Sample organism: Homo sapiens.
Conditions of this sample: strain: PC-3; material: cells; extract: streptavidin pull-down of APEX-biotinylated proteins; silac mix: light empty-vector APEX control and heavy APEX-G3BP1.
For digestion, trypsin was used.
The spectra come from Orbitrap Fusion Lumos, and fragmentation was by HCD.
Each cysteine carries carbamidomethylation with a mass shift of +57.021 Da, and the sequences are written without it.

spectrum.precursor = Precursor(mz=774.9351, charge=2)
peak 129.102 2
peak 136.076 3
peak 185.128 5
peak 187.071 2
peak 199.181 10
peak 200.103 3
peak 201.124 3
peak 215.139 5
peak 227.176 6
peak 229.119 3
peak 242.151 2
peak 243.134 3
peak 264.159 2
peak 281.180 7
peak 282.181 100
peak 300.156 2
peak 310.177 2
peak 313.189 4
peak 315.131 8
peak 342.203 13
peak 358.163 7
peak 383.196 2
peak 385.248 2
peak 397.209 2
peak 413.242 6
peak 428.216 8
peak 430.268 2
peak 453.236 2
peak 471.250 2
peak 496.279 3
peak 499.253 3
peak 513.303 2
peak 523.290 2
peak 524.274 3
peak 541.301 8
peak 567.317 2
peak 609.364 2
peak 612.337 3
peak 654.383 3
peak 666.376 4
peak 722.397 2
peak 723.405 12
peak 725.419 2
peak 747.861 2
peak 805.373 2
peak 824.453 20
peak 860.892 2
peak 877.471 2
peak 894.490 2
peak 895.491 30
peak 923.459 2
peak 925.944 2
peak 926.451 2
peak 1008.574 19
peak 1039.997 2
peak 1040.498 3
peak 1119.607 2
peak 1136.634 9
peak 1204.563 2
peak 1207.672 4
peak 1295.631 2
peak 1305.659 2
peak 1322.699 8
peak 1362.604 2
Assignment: LLDAQLATGGIVDPR[+10.0083] - high
Mods: a heavy SILAC label on R15
Calculated mass: 1547.8547 Da
Error: +0.6 ppm
Backbone bonds with an ion: 12 of 14
From protein: Plectin (PLEC, Q15149)
Neutral mass: 1547.856 Da
Order not fixed by the main ion series: none
Marked peaks:
- 185.128: y1
- 187.071: int. DA
- 199.181: a2
- 200.103: int. AQ
- 201.124: int. LD-CO
- 227.176: b2
- 229.119: int. LD
- 242.151: int. QL
- 282.181: y2
- 300.156: int. LDA
- 313.189: int. AQL
- 315.131: int. DAQ
- 342.203: b3
- 385.248: a4
- 397.209: y3
- 413.242: b4
- 428.216: int. LDAQ
- 496.279: y4
- 513.303: a5
- 523.290: b5-H2O
- 524.274: b5-NH3
- 541.301: b5
- 609.364: y5
- 654.383: b6
- 723.405: y7
- 725.419: b7
- 824.453: y8
- 895.491: y9
- 1008.574: y10
- 1119.607: y11-NH3
- 1136.634: y11
- 1207.672: y12
- 1322.699: y13